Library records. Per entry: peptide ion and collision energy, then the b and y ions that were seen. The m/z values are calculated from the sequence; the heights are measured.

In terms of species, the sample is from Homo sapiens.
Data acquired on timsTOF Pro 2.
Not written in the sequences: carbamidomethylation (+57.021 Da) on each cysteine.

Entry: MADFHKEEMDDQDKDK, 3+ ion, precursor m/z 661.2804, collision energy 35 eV
262.140 650 y2
318.112 634 b3
390.235 833 y3
505.262 182 y4
560.234 270 b9++
602.239 516 b5
617.747 999 b10++
633.320 555 y5
690.801 436 y11++
730.334 824 b6
739.290 412 b12++
748.347 349 y6
759.330 745 y12++
832.865 761 y13++
859.377 595 b7
863.374 357 y7
890.378 690 y14++
918.364 602 b15++
925.897 824 y15++
988.419 547 b8
994.415 468 y8
1123.457 103 y9
1234.487 571 b10
1252.500 380 y10
1380.595 563 y11

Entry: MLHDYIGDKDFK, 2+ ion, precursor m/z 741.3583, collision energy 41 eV
294.181 76 y2
382.191 999 b3
409.208 462 y3
497.218 336 b4
537.303 562 y4
652.330 319 y5
660.281 672 b5
709.352 160 y6
773.365 604 b6
822.436 839 y7
830.387 798 b7
945.413 193 b8
985.499 554 y8
1073.508 361 b9
1100.526 353 y9
1188.535 504 b10
1237.585 218 y10

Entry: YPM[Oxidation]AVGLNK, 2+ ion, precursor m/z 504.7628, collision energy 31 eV
261.156 999 y2
408.159 550 b3
431.261 600 y4
479.196 348 b4
530.330 904 y5
578.264 721 b5
601.367 759 y6
635.286 651 b6
748.370 335 b7
748.402 392 y7
845.455 752 y8
862.413 291 b8

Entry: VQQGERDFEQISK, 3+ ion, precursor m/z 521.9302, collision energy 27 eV
347.229 236 y3
356.193 210 b3
604.330 248 y5
604.799 252 y10++
609.281 435 b10++
668.828 999 y11++
732.857 709 y12++
751.398 99 y6
1022.527 103 y8
1089.496 191 b9
1208.591 317 y10

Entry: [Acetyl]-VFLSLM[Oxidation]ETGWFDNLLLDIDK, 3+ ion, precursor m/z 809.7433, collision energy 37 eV
375.224 273 y3
490.251 441 y4
603.335 368 y5
716.419 999 y6
749.390 206 b6
913.438 480 y15++
969.979 664 y16++
1369.650 279 b11

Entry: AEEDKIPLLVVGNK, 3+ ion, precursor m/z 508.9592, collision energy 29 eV
318.177 753 y3
392.198 778 b7++
417.246 418 y4
420.271 745 y8++
445.157 573 b4
516.314 540 y5
573.251 532 b5
629.398 540 y6
686.336 688 b6
727.417 999 y13++
742.482 540 y7
783.388 426 b7
839.535 753 y8
896.472 287 b8
952.619 483 y9
1009.556 516 b9
1108.625 352 b10

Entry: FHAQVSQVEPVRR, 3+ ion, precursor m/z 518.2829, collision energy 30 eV
264.174 228 y4++
285.135 111 b2
356.172 196 b3
484.230 49 b4
485.775 163 y8++
527.341 235 y4
535.309 149 y9++
583.299 119 b5
599.339 106 y10++
634.857 999 y11++
656.384 80 y5
670.331 101 b6
689.865 94 b12++
703.387 90 y12++
755.452 137 y6
798.389 50 b7
897.458 121 b8
970.543 85 y8
1069.611 84 y9

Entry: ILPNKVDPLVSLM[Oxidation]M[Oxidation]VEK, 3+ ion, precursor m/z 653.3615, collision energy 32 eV
227.175 442 b2
335.151 683 y5++
375.224 236 y3
439.261 367 b8++
484.743 592 y8++
495.803 437 b9++
589.812 467 y10++
665.434 397 b6
669.295 457 y5
780.461 261 b7
782.379 306 y6
866.455 999 y15++
869.411 477 y7
906.486 236 b16++
968.479 321 y8
990.598 196 b9
1089.667 216 b10
1176.699 90 b11
1178.616 377 y10
1293.643 256 y11
1392.711 236 y12

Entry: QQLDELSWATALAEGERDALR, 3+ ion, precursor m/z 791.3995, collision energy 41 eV
257.124 246 b2
359.240 437 y3
370.208 290 b3
408.720 342 y7++
508.760 368 y9++
600.820 359 y11++
651.344 376 y12++
686.863 368 y13++
779.902 601 y14++
816.432 156 y7
823.418 999 y15++
879.960 272 y16++
944.482 415 y17++
945.475 394 y8
1000.473 234 b8
1001.995 281 y18++
1007.479 281 b18++
1058.537 307 y19++
1099.540 169 b20++
1122.566 342 y20++

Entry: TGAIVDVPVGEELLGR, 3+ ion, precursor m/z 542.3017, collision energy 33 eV
230.114 688 b3
345.224 666 y3
442.266 228 b5
458.309 294 y4
557.293 500 b6
587.351 333 y5
656.361 516 b7
716.394 278 y6
773.415 422 y7
852.483 322 b9
872.484 999 y8
969.536 377 y9

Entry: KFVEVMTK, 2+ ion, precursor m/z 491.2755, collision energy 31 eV
248.160 420 y2
379.201 999 y3
478.269 409 y4
504.282 359 b4
603.350 414 b5
607.312 298 y5
706.380 558 y6
835.438 364 b7
853.449 546 y7

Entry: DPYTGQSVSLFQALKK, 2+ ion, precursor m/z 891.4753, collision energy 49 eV
376.150 573 b3
459.329 819 y4
477.198 539 b4
534.219 775 b5
662.278 101 b6
734.456 494 y6
749.310 629 b7
847.540 382 y7
848.378 618 b8
934.572 449 y8
935.411 752 b9
1033.641 999 y9
1120.672 483 y10
1305.753 225 y12
1323.622 270 b12
1507.743 707 b14

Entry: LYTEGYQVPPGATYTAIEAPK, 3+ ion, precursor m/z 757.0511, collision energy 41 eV
244.166 346 y2
315.203 755 y3
444.245 629 y4
497.266 543 y9++
561.295 448 y11++
609.822 503 y12++
628.366 763 y6
658.348 999 y13++
727.330 543 b6
729.414 810 y7
855.388 362 b7
892.477 220 y8
954.457 440 b8
993.525 205 y9
1121.584 409 y11
1218.636 527 y12
1315.689 448 y13

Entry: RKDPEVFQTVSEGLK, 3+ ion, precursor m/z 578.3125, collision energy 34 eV
317.218 495 y3
363.201 999 b6++
400.230 647 b3
446.261 409 y4
497.283 780 b4
533.293 647 y5
626.326 761 b5
632.361 590 y6
644.338 685 b11++
725.394 552 b6
733.409 904 y7
861.468 723 y8
872.462 733 b7
1008.536 380 y9
1101.569 466 b9